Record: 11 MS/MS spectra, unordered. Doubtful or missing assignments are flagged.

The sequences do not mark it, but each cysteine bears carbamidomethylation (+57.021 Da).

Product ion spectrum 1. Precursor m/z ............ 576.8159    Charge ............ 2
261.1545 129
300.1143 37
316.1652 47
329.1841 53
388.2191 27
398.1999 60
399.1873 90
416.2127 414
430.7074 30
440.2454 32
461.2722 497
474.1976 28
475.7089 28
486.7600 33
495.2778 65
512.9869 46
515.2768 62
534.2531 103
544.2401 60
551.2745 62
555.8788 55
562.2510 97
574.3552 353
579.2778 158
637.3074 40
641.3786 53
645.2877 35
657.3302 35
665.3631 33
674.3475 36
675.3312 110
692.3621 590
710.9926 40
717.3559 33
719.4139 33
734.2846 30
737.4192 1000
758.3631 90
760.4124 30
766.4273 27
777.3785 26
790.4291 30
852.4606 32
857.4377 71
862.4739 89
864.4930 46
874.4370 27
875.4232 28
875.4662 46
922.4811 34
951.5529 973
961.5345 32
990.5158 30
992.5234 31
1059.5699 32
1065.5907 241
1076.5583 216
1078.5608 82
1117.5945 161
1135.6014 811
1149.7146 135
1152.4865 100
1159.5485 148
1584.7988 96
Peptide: SNK(+86.04)YLTVNK
Reliability: 90%
Explained intensity: 59%
Backbone bonds with an ion: 6 of 8
Stretches of unproven order: T6-V7, N8-K9
Annotated peaks: y2+ +NK at 261.1545, y4+ +TV at 461.2722, y5+ +L at 574.3552, y6+ +Y at 737.4192, y7+ +K(+86.04) at 951.5529, y8+ +N at 1065.5907, b3+ +SNK(+86.04) at 416.2127, b4+ +Y at 579.2778, b5+ +L at 692.3621, y6-H2O+ at 719.4139, b3-H2O+ at 398.1999, b3-NH3+ at 399.1873, b4-NH3+ at 562.2510, b5-H2O+ at 674.3475, b5-NH3+ at 675.3312, a3+ at 388.2191, int(NK(+86.04)) at 329.1841

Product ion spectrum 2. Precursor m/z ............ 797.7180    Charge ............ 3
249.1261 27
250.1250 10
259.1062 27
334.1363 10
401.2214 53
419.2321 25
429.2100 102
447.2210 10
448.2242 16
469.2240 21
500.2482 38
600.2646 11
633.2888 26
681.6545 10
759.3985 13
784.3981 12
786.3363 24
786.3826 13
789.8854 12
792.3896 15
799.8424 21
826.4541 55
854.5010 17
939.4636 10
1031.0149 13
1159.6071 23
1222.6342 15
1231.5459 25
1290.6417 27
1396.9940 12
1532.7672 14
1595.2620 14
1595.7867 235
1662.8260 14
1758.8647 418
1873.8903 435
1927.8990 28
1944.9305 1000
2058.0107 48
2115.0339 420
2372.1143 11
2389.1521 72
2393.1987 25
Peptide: EFGIADPEEIMWFK(+86.04)NSVHR
Reliability: 80%
Close rivals: another sequence or form (confidence 20%)
Annotated peaks: y6+ at 826.4541, y8+ +WF at 1159.6071, y9+ +M at 1290.6417, y11+ +EI at 1532.7672, y13+ +PE at 1758.8647, y14+ +D at 1873.8903, y15+ +A at 1944.9305, y16+ +I at 2058.0107, y17+ +G at 2115.0339, b3+ +EFG at 334.1363, b4+ +I at 447.2210, b6+ +AD at 633.2888, y15-NH3+ at 1927.8990, b2-H2O+ at 259.1062, b4-H2O+ at 429.2100, b5-H2O+ at 500.2482, a2+ at 249.1261, a4+ at 419.2321

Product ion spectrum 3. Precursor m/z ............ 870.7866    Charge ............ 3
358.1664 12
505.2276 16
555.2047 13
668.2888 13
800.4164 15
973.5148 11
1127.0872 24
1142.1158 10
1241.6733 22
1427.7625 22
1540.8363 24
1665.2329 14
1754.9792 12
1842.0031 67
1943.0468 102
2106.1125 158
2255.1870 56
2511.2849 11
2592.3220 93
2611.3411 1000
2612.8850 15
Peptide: EDIFYTSK(+86.04)LWSTFHRPELVR
Reliability: 35%
Close rivals: another sequence or form (confidence 65%)
Annotated peaks: y10+ at 1241.6733, y11+ +W at 1427.7625, y12+ +L at 1540.8363, y13+ +K(+86.04) at 1754.9792, y14+ +S at 1842.0031, y15+ +T at 1943.0468, y16+ +Y at 2106.1125, y17++ +F at 1127.0872, b3+ +EDI at 358.1664, b4+ +F at 505.2276, b5+ +Y at 668.2888

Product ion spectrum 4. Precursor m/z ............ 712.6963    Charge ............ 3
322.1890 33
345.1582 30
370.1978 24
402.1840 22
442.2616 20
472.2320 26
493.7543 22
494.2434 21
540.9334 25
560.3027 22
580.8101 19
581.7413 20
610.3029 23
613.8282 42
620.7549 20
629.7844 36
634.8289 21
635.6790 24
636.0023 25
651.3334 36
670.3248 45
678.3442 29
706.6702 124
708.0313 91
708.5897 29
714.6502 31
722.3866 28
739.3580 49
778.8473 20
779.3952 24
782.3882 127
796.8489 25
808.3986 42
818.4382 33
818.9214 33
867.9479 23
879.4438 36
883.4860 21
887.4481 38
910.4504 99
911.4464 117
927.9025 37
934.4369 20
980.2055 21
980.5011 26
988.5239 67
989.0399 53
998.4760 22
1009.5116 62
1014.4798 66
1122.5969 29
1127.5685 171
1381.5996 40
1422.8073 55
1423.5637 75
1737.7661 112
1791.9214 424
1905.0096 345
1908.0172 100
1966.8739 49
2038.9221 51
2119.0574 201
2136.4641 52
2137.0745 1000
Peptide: CAIGVTHFQLVQMK(+86.04)DFR
Reliability: 90%
Explained intensity: 36%
Backbone bonds with an ion: 11 of 16
Source protein: Golgi apparatus protein 1 (Glg1, Q61543)
Stretches of unproven order: V5-H7, F8-Q9, K14-D15, F16-R17
Annotated peaks: y2+ +FR at 322.1890, y4+ +K(+86.04)D at 651.3334, y5+ +M at 782.3882, y6+ +Q at 910.4504, y7+ +V at 1009.5116, y8+ +L at 1122.5969, y13++ at 867.9479, y14+ +G at 1791.9214, y15+ +I at 1905.0096, y16++ +A at 988.5239, b3+ +CAI at 345.1582, b4+ +G at 402.1840, b7+ +VTH at 739.3580, b9+ +FQ at 1014.4798, b10+ +L at 1127.5685, b11++ +V at 613.8282, y14-H2O++ at 887.4481

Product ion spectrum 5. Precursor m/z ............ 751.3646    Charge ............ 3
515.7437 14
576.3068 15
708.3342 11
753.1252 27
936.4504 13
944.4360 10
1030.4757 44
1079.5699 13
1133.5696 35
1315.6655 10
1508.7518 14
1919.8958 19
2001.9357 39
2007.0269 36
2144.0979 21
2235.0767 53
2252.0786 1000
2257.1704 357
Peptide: HLQEAEQTK(+86.04)ASGTEHWWK
Reliability: 40%
Close rivals: another sequence or form (confidence 60%)
Annotated peaks: y8+ at 1030.4757, y8++ at 515.7437, y16+ at 2001.9357, b6+ at 708.3342, b16+ at 1919.8958, b9-H2O+ at 1133.5696, parent+ at 2252.0786

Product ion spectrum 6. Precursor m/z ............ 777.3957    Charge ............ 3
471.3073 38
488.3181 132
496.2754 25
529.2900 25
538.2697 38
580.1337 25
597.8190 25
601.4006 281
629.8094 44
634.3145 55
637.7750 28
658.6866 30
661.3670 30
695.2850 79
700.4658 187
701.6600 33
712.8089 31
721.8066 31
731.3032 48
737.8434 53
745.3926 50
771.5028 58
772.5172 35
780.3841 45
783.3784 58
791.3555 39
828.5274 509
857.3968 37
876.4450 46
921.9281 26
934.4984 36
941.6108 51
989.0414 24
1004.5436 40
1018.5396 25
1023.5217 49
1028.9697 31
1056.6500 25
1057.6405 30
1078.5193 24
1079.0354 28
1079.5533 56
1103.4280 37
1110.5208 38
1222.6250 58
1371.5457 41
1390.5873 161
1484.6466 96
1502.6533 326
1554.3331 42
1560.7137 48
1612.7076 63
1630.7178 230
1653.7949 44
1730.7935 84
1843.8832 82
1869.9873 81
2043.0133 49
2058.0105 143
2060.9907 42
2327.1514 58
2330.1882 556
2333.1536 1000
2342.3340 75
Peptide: STVPHAYATADCDLGAVLK(+86.04)VR
Reliability: 40%
Close rivals: another sequence or form (confidence 60%)
Annotated peaks: y3+ +K(+86.04)VR at 488.3181, y4+ +L at 601.4006, y5+ +V at 700.4658, y6+ +A at 771.5028, y7+ +G at 828.5274, y8+ +L at 941.6108, y8++ at 471.3073, y9+ +D at 1056.6500, y18+ at 2043.0133, b12++ at 637.7750, b13++ +D at 695.2850, b14+ +L at 1502.6533, b16+ +GA at 1630.7178, b18++ +VL at 921.9281, b20++ +K(+86.04)V at 1078.5193, b13-H2O+ at 1371.5457, b14-H2O+ at 1484.6466, b16-H2O+ at 1612.7076

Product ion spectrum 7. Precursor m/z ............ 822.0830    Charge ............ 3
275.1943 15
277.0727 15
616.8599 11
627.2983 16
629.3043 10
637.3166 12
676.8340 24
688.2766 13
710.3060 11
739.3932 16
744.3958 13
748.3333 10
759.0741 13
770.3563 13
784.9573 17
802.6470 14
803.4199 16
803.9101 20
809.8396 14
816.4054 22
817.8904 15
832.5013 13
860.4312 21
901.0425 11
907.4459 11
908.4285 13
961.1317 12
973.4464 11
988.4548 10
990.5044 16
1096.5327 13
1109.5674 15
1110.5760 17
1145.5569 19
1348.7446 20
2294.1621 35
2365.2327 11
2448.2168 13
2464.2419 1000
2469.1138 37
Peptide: LAHLGVQIK(+86.04)GEDEEDNNLEVR
Reliability: 35%
Close rivals: another sequence or form (confidence 65%)
Annotated peaks: y6+ at 744.3958, y8+ +ED at 988.4548, b8+ at 832.5013, b11++ +K(+86.04)GE at 616.8599, b14++ +DEE at 803.4199, b20++ at 1145.5569, parent-NH3+++ at 816.4054

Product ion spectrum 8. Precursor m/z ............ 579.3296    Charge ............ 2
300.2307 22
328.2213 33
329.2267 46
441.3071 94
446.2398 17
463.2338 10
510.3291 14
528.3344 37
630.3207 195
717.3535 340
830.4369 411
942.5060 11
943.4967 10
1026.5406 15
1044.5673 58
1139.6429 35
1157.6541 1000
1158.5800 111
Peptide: LK(+86.04)LSPSPSSR
Reliability: 90%
Explained intensity: 90%
Backbone bonds with an ion: 5 of 9
Stretches of unproven order: P5-S6, P7-R10
Annotated peaks: y4+ at 446.2398, y6+ +PS at 630.3207, y7+ +S at 717.3535, y8+ +L at 830.4369, y9+ +K(+86.04) at 1044.5673, b2+ +LK(+86.04) at 328.2213, b3+ +L at 441.3071, b4+ +S at 528.3344, b4-H2O+ at 510.3291, a2+ at 300.2307, parent+ at 1157.6541

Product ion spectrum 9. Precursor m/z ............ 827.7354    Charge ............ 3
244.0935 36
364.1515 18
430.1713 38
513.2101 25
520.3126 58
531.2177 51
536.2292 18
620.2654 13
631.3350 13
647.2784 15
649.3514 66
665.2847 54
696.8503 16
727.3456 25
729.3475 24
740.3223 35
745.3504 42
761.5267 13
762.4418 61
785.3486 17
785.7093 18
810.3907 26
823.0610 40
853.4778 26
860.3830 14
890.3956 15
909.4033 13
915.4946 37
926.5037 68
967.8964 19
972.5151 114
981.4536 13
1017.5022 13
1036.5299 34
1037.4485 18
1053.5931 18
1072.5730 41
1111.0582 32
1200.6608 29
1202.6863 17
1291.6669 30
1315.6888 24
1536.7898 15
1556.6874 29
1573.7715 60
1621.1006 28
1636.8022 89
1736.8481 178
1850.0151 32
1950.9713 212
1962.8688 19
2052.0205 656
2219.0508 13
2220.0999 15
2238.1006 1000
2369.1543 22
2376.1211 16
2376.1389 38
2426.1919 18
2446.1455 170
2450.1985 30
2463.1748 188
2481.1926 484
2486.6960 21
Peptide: DQWTK(+86.04)YEEDKFYLEPYLK
Reliability: 90%
Explained intensity: 70%
Backbone bonds with an ion: 13 of 17
Source protein: Cytochrome b-c1 complex subunit 7 (Uqcrb, Q9D855)
Stretches of unproven order: D1-Q2, P15-K18
Annotated peaks: y4+ at 520.3126, y5+ +E at 649.3514, y6+ +L at 762.4418, y8+ +FY at 1072.5730, y9+ +K at 1200.6608, y10+ +D at 1315.6888, y12+ +EE at 1573.7715, y13+ +Y at 1736.8481, y14+ +K(+86.04) at 1950.9713, y15+ +T at 2052.0205, y16+ +W at 2238.1006, b2+ +DQ at 244.0935, b3+ +W at 430.1713, b4+ +T at 531.2177, b5+ +K(+86.04) at 745.3504, b7+ +YE at 1037.4485, b11+ at 1556.6874, b12++ +Y at 860.3830, b14++ +LE at 981.4536, y5-H2O+ at 631.3350, y15-H2O++ at 1017.5022, y16-H2O+ at 2220.0999, y16-NH3++ at 1111.0582, b4-H2O+ at 513.2101, b5-H2O+ at 727.3456, b6-H2O+ at 890.3956, parent+ at 2481.1926

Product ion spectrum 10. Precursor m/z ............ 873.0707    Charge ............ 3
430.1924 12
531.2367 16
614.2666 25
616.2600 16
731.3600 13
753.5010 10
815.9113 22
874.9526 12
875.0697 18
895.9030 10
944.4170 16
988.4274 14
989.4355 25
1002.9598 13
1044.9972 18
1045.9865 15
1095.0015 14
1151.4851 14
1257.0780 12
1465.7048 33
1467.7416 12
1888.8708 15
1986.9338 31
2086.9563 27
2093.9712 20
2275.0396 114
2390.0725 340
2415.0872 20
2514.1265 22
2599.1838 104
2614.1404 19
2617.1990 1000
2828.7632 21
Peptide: NLDSTTVAVHGEEIYCK(+86.04)SCYGK
Reliability: 40%
Close rivals: another sequence or form (confidence 60%)
Annotated peaks: y5+ at 614.2666, y7+ +CK(+86.04) at 988.4274, y8+ +Y at 1151.4851, y17+ at 2086.9563, y19+ +ST at 2275.0396, y20+ +D at 2390.0725, b4+ at 430.1924, b5+ +T at 531.2367, b7+ +TV at 731.3600, b18++ at 1045.9865, b17-NH3+ at 1986.9338, parent+ at 2617.1990

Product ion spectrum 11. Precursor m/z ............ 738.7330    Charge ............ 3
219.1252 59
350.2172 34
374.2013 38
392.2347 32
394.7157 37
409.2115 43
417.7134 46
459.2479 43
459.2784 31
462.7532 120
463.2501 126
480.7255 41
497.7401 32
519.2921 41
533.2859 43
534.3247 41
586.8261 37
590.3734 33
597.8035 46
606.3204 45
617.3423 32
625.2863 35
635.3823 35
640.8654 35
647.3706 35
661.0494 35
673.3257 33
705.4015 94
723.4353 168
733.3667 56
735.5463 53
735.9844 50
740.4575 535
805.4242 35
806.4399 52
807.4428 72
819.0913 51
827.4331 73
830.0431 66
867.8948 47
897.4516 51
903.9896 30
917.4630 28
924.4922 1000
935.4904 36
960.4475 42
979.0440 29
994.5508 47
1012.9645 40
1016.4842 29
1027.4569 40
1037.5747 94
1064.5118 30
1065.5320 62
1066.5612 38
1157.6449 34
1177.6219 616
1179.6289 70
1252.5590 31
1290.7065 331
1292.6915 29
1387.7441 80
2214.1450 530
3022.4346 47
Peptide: HVIGGAAVTEEIIPGFK(+86.04)FSR
Reliability: 35%
Close rivals: another sequence or form (confidence 65%)
Annotated peaks: y3+ +FSR at 409.2115, y6+ +GFK(+86.04) at 827.4331, y7+ +P at 924.4922, y7++ at 462.7532, y8+ +I at 1037.5747, y8++ at 519.2921, b3+ +HVI at 350.2172, b8+ at 705.4015, b9+ +T at 806.4399, b10+ +E at 935.4904, b12+ +EI at 1177.6219, b13+ +I at 1290.7065, b14+ +P at 1387.7441, y4-NH3+ at 606.3204, b2-H2O+ at 219.1252, b10-H2O++ at 459.2479

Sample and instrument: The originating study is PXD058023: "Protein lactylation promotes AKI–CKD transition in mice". Biological source: Mus musculus. Kidney tissue ground in liquid nitrogen and lysed in 8 M urea with deacetylase inhibitors (NAM, TSA). Proteins reduced with DTT, alkylated with iodoacetamide and digested with trypsin. Lactyl-lysine peptides enriched, analysed by LC-MS/MS on a timsTOF Pro. Digestion of the proteins employed trypsin. The instrument was timsTOF Pro. Multiply charged fragments may be listed at their singly charged m/z, since the data were charge-deconvoluted.